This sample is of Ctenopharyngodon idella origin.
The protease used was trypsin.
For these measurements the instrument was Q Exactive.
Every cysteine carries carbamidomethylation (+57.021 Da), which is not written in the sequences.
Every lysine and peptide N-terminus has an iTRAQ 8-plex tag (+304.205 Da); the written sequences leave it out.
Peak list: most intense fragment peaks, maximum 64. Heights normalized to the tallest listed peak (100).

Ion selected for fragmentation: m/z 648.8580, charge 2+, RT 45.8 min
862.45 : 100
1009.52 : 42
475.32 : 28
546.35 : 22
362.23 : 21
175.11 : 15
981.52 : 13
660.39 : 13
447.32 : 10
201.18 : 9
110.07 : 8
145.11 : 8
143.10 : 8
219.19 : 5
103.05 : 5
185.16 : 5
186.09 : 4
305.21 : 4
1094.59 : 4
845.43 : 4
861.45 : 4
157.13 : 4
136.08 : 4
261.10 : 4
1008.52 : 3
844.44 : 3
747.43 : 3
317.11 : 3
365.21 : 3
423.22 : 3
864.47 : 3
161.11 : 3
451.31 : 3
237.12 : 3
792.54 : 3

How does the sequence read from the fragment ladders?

With a charge of 2+, the precursor at m/z 648.8580 amounts to 1295.701 Da as a neutral molecule.

b ions, from the N-terminus, starting at a proton (1.007):
b1 362.23: +361.22 = G with the terminal +304.21
b2 475.32: +113.09 = L/I
b3 546.35: +71.03 = A
b4 660.39: +114.04 = N
b5 747.43: +87.04 = S
b6 862.45: +115.02 = D
b7 1009.52: +147.07 = F
From the last b ion to the whole peptide (MH+ - H2O): 269.18 = a mass that would fit L/I + R

Putting the steps together: GLANSDF{269.18}. This is not a full sequence. L stands for leucine or isoleucine, which have the same mass.

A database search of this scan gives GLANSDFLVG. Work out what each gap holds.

269.18 Da is LVG, whose residues add up to 269.174.
Total: 1295.703 Da calculated, 1295.701 Da from the precursor.

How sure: very high, 99%
Peak assignments: y2 (175.11); b1 (362.23); b2 (475.32); b3 (546.35); b4 (660.39); b5 (747.43); b6 (862.45); b7 (1009.52); b6-H2O (844.44); b6-NH3 (845.43); a2 (447.32); a7 (981.52); internal AN (186.09); internal NSD (317.11); cleaved tag (305.21)